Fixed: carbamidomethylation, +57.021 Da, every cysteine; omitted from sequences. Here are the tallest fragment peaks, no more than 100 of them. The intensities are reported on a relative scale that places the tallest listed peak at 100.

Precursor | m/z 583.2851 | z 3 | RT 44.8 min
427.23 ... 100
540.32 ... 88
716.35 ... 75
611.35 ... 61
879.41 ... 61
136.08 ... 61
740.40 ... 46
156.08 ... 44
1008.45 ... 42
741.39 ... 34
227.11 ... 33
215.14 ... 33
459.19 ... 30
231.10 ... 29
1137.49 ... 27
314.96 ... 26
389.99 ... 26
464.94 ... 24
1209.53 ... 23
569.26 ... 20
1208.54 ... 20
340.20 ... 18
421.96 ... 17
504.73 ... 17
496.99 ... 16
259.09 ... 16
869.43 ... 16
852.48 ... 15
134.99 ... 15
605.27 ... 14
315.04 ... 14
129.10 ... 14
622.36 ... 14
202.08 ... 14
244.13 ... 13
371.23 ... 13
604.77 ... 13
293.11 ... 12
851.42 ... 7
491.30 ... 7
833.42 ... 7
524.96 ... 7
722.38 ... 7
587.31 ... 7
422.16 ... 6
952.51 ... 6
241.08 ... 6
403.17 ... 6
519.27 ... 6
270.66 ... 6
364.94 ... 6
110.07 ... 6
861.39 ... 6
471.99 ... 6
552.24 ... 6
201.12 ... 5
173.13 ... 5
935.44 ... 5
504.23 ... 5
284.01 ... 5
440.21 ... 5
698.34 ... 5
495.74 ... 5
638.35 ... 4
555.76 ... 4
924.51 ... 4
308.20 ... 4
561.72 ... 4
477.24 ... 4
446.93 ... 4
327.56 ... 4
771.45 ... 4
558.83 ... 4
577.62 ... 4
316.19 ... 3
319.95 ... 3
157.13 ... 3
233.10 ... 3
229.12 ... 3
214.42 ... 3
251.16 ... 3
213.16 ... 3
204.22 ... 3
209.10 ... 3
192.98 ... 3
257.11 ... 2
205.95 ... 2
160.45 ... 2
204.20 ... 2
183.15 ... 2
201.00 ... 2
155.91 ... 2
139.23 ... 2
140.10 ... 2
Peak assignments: y1 at 156.08 | y2 at 227.11 | y3 at 340.20 | y4 at 427.23 | y5 at 540.32 | y5 2+ at 270.66 | y6 at 611.35 | y7 at 740.40 | y8 at 869.43 | b3 at 371.23 | b5 at 587.31 | b6 at 716.35 | b7 at 879.41 | b7 2+ at 440.21 | b8 at 1008.45 | b8 2+ at 504.73 | b9 at 1137.49 | b9 2+ at 569.26 | b10 at 1208.54 | b10 2+ at 604.77 | y2-H2O at 209.10 | y7-H2O at 722.38 | y8-H2O at 851.42 | b6-H2O at 698.34 | b7-H2O at 861.39 | precursor-NH3 3+ at 577.62 | int. LS-CO at 173.13 | int. LS at 201.12 | int. EE-CO at 231.10 | int. EE-H2O at 241.08 | int. EE at 259.09 | int. EY at 293.11 | int. EEY at 422.16 | Imm-H at 110.07 | Imm-Y at 136.08 | b10 2+ iso1 at 605.27
Peptide: KIESEEYEEALSLAH
Reliability: 0.99
Close rivals: nothing close
PTMs: none
Organism: Homo sapiens
Measured neutral mass: 1746.833 Da
Stretches of unproven order: K1-E3, S4-E5

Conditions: In terms of species, the sample is from Homo sapiens. Fragmentation method: HCD.